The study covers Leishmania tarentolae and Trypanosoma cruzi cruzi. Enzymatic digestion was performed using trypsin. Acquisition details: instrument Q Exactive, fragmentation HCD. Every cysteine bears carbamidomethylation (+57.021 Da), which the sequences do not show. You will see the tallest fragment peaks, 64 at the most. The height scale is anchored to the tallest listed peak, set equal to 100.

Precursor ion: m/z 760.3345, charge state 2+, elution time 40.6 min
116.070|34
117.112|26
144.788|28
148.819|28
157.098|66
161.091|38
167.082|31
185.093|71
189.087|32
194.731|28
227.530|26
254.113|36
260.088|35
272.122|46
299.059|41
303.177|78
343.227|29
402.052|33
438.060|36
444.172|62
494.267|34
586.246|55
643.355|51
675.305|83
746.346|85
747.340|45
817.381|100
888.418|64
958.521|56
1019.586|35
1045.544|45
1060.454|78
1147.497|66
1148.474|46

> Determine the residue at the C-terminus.
R, that is, arginine.

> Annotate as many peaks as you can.
a2	161.091
b2	189.087
SPS-H2O internal	254.113
SGD internal	260.088
SPS internal	272.122
y3	303.177
PSSGD internal	444.172
y7	675.305
y8	746.346
y9	817.381
y10	888.418
y12	1060.454
y13	1147.497

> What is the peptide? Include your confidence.
1) TSPSSGDAAAAADDGAR, probability 99%